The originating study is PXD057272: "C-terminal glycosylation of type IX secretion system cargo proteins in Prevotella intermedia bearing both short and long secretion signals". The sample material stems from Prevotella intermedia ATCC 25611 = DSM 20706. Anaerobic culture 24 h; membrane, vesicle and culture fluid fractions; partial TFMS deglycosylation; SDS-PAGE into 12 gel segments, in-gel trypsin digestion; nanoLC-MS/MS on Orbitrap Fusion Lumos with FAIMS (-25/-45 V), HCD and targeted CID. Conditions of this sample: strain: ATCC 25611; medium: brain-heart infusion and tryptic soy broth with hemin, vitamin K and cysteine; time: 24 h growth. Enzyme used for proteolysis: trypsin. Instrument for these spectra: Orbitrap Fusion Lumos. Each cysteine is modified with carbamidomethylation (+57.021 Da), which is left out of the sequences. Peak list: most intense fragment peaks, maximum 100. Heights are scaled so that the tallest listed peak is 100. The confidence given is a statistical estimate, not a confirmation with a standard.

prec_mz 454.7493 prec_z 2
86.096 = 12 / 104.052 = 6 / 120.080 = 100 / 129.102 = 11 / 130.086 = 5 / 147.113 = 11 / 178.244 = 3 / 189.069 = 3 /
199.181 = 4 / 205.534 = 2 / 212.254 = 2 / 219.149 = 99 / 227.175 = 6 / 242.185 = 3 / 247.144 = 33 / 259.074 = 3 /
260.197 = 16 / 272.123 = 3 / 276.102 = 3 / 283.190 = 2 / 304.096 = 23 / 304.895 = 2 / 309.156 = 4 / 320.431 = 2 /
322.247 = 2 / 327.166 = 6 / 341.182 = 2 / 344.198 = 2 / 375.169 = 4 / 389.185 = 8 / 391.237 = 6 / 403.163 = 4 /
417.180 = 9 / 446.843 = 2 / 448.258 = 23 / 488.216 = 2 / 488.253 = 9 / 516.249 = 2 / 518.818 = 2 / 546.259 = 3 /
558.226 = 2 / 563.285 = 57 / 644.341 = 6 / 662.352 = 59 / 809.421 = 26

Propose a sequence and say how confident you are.
  VFVN[+0.9840]GMLK [99%]

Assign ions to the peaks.
imm. L/I = 86.10 | imm. M = 104.05 | imm. F = 120.08 | y(1)-H2O+ = 129.10 | y(1)-NH3+ = 130.09 | y(1)+ = 147.11 | int(GM) = 189.07 | a(2)+ = 219.15 | y(2)-H2O+ = 242.19 | b(2)+ = 247.14 | y(2)+ = 260.20 | int(VN[+0.9840]G) = 272.12 | int(N[+0.9840]GM) = 304.10 | y(3)+ = 391.24 | int(VN[+0.9840]GM) = 403.16 | int(N[+0.9840]GML) = 417.18 | y(4)+ = 448.26 | y(5)-NH3+ = 546.26 | y(5)+ = 563.29 | y(6)+ = 662.35 | y(7)+ = 809.42

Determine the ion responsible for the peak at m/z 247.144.
m/z 247.144: b(2)+, the first 2 residues (VF), charge 1+.

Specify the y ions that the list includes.
y1, y2, y3, y4, y5, y6 and y7.